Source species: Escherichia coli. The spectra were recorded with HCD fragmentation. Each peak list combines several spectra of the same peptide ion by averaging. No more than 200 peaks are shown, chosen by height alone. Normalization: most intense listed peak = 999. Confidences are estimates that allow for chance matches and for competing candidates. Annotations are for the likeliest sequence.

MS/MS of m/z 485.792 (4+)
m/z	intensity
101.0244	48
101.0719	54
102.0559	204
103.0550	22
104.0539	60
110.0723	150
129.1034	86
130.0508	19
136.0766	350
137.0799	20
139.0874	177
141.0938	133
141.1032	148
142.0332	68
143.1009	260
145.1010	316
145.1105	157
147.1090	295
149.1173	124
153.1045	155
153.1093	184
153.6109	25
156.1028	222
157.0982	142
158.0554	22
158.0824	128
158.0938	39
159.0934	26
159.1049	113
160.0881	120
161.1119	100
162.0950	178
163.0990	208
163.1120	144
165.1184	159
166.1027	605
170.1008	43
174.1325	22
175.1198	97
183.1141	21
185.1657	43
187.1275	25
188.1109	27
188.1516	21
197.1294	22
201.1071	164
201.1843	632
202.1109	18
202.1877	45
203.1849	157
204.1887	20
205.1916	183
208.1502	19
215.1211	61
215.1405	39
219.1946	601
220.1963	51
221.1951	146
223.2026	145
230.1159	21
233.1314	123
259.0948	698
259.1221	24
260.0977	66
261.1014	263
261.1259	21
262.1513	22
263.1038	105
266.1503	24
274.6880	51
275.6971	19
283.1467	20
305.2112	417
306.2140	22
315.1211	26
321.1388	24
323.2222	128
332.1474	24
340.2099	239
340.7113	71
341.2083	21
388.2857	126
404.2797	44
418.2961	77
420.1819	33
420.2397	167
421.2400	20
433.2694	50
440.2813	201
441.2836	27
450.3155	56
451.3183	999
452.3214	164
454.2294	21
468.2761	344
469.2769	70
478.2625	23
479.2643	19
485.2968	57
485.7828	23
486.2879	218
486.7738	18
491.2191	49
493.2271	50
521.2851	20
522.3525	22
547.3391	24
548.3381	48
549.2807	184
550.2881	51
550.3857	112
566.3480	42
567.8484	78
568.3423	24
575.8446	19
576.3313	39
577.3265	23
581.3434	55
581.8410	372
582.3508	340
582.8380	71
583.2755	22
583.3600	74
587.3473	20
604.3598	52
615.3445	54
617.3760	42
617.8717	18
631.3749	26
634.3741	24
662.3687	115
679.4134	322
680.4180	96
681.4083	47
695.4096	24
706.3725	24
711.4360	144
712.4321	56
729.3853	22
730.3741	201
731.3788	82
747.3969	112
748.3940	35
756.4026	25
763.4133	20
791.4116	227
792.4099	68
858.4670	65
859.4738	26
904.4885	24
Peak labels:
y1 +K(itraq8)	451.3183
y3 +PM	679.4134
y3++	340.2099
b1 +(itraq8)-Y	468.2761
b2 +F	615.3445
b3 +D	730.3741
b4++ +K(itraq8)	581.8410
b5++ +V	631.3749
a1	440.2813
a2	587.3473
internal FDK(itraq8)	695.4096
Imm-M	104.0539
Imm-Y	136.0766
tag ion	305.2112
Imm-Y isotope	137.0799
tag ion isotope	306.2140
y3++ isotope	340.7113
y3++ 2nd isotope	341.2083
a1 isotope	441.2836
y1 isotope	452.3214
b1 isotope	469.2769
b4++ isotope	582.3508
y3 isotope	680.4180
b3 isotope	731.3788
Sequence: (itraq8)-YFDK(itraq8)VPMK(itraq8)
Probability correct: 0.99
Modified residues: an iTRAQ 8-plex tag on the N-terminus, an iTRAQ 8-plex tag on K4 and an iTRAQ 8-plex tag on K8
Calculated mass: 1939.1369 Da
Explained intensity: 27%
Cleavages seen: 6 of 7
Source protein: 2,3,4,5-tetrahydropyridine-2,6-dicarboxylate N-succinyltransferase (dapD, P0A9D8)
Species: Escherichia coli